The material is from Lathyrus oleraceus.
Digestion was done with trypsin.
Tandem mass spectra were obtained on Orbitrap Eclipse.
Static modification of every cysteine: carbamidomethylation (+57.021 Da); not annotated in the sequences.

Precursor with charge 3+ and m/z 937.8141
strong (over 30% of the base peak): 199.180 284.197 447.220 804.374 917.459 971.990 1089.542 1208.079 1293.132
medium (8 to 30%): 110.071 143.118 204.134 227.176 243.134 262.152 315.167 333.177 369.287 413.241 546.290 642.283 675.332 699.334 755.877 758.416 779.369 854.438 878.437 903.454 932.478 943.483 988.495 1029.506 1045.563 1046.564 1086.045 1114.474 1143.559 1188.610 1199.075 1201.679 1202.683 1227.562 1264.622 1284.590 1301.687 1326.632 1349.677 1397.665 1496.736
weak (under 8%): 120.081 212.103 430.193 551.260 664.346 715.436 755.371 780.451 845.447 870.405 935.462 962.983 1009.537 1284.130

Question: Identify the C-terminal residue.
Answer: Lysine, K.

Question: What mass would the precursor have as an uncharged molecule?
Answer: 2810.420 Da, found by subtracting 1.00728 from the m/z and multiplying the difference by 3.

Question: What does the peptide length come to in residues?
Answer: 26 residues long.

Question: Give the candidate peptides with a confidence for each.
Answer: LLGIEDLDGPTRDDLVTALEEVNEGK (99%)

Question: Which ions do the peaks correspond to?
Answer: 199.180 [a2]; 204.134 [y2]; 227.176 [b2]; 243.134 [IE internal]; 284.197 [b3]; 315.167 [y3-H2O]; 333.177 [y3]; 413.241 [LGIE internal]; 430.193 [y4-NH3]; 447.220 [y4]; 546.290 [y5]; 675.332 [y6]; 755.877 [b14++]; 804.374 [y7]; 917.459 [y8]; 943.483 [y17++]; 962.983 [y18-H2O++]; 971.990 [y18++]; 988.495 [y9]; 1029.506 [y19++]; 1086.045 [y20++]; 1089.542 [y10]; 1143.559 [y21++]; 1188.610 [y11]; 1199.075 [y22-H2O++]; 1208.079 [y22++]; 1264.622 [y23++]; 1284.130 [y24-H2O++]; 1293.132 [y24++]; 1301.687 [y12]; 1349.677 [y25++]

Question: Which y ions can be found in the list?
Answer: y2, y3, y4, y5, y6, y7, y8, y9, y10, y11, y12, y17, y18, y19, y20, y21, y22, y23, y24 and y25.

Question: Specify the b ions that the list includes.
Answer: b2, b3 and b14.

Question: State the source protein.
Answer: Ycf3-interacting protein 1 (KIW84_043333, A0A9D4XDN6, Pisum sativum), residues 146 to 171.

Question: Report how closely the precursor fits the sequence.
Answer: The error is +0.7 ppm relative to the theoretical m/z of 937.8135.